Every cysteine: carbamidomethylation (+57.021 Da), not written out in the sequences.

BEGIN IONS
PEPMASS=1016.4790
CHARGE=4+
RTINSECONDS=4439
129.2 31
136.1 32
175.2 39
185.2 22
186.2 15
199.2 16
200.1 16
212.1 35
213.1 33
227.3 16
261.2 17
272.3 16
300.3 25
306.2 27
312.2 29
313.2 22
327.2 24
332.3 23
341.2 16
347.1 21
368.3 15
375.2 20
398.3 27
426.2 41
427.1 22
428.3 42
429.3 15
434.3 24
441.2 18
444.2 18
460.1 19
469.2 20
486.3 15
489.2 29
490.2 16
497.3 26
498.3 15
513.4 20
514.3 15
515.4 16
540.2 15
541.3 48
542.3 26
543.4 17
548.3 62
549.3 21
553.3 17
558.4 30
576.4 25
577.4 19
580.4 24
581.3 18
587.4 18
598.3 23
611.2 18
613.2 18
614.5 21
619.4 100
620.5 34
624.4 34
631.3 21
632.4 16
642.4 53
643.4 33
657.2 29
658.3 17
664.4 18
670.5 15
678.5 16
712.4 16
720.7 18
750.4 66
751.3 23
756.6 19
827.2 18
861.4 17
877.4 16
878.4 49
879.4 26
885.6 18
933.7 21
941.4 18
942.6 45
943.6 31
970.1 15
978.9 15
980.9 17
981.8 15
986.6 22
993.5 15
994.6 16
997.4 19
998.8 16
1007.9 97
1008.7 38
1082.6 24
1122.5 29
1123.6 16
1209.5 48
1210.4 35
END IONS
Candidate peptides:
1. KLWLTPSQQTDGINPDVNATPGGYNSVSDEQMANQMR [0.90]
Modified residues: none
Precursor error: +0.5 ppm
Share of listed intensity explained: 36%
Bonds covered: 15 of 36
Protein match: Putative virion structural protein 24 (SPN3US_0255, G5DEZ8)
Neutral mass: 4061.887 Da
Labelled peaks: 619.4 (y5); 750.4 (y6); 548.3 (y4); 642.4 (b5); 878.4 (y7); 1209.5 (y10); 541.3 (b4); 942.6 (y17 2+); 428.3 (b3); 175.2 (y1); 1210.4 (y10 isotope); 624.4 (b5-H2O); 620.5 (y5 isotope); 136.1 (Y immonium); 1122.5 (y9); 306.2 (y2); 879.4 (y7 isotope); 1082.6 (b9); 434.3 (y3); 751.3 (y6 isotope); 549.3 (y4 isotope); 861.4 (y7-NH3); 1123.6 (y9 isotope); 678.5 (b12 2+); 429.3 (b3 isotope)

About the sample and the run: Sampled organism(s): Salmonella phage SPN3US. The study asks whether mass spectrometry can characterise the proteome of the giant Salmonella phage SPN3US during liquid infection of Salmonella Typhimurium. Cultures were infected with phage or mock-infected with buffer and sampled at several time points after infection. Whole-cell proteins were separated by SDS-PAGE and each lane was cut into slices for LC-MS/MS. Sample conditions: material: cells; medium: M9CA medium with glucose. Protein cleavage by trypsin. What were the spectra measured on? Orbitrap Fusion Lumos. Fragment masses are of low resolution, good to about 0.5 m/z.